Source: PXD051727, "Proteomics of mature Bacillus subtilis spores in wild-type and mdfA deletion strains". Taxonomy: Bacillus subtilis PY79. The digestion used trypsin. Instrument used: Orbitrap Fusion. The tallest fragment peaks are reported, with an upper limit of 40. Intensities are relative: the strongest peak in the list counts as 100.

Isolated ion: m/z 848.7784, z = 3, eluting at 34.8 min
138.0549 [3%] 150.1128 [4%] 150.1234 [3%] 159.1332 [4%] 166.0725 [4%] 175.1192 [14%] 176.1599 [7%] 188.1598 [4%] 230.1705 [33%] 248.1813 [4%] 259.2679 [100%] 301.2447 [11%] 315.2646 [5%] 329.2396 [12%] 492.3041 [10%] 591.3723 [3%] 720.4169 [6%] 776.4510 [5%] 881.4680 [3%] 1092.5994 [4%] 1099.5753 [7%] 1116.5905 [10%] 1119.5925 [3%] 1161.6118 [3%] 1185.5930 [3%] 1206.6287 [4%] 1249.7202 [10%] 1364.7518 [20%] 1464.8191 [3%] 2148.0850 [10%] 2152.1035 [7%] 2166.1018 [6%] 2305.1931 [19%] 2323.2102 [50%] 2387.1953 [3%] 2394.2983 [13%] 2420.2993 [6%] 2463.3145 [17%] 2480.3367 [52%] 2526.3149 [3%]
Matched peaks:
m/z 175.1192: y1 +R
m/z 776.4510: y4 +EK(tmt)D
m/z 329.2396: b1 +(tmt)-V
m/z 492.3041: b2 +Y
m/z 591.3723: b3 +V
m/z 720.4169: b4 +E
m/z 1249.7202: b7 +GK(tmt)D
m/z 1364.7518: b8 +D
m/z 1116.5905: y7-64
m/z 2152.1035: y14-64
m/z 1119.5925: b13-17^2+
m/z 301.2447: a1
m/z 230.1705: intact tag
Best match: (tmt)-VYVEGK(tmt)DDQM(ox)EEK(tmt)DR
Certainty: near certain, 99%
Modifications: a TMT 6/10/11-plex tag on the N-terminus, a TMT 6/10/11-plex tag on K6, oxidation on M10 and a TMT 6/10/11-plex tag on K13; Chemical formula: C100[13C]12H181N24[15N]3O37S; Calculated monoisotopic mass: 2543.3146 Da; Error: -0.5 ppm; Organism: Bacillus subtilis; Precursor neutral mass: 2543.313 Da; Stretches of unproven order: G5-D7, Q9-E11, E12-D14